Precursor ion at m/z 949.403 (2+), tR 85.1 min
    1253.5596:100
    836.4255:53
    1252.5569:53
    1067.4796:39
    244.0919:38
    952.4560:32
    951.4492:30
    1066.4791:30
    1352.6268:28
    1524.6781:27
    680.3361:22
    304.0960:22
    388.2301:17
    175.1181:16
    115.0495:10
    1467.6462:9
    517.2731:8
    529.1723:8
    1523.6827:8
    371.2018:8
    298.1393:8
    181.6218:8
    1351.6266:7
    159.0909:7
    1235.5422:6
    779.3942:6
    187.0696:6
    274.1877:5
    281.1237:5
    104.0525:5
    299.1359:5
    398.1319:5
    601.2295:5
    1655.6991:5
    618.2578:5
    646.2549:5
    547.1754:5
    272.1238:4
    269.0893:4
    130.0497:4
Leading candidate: GGEMGDVWDDGVYENVR
How sure: 99%
PTMs: none; Share of listed intensity explained: 68%; Bonds covered: 14 of 16; Order not fixed by the main ion series: G5-D6
Peak labels: 175.12 -> y1, 274.19 -> y2, 388.23 -> y3, 517.27 -> y4, 680.34 -> y5, 779.39 -> y6, 836.43 -> y7, 951.45 -> y8, 1066.48 -> y9, 1252.56 -> y10, 1351.63 -> y11, 1523.68 -> y13, 115.05 -> b2, 244.09 -> b3, 547.18 -> b6, 646.25 -> b7, 371.20 -> y3-NH3, 1235.54 -> y10-NH3, 529.17 -> b6-H2O, 618.26 -> a7, 187.07 -> internal GE, 272.12 -> internal GDV, 304.10 -> internal MGD, 104.05 -> imm. M, 159.09 -> imm. W, 952.46 -> y8+i, 1067.48 -> y9+i

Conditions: Species sampled: Arabidopsis thaliana. Sample details: genotype: DCS2 overexpression (YFP tag); treatment: immunoprecipitation bait DCS2 (YFP tag). Protease for the digest: trypsin. For these measurements the instrument was Orbitrap Fusion and fragmentation was done by HCD.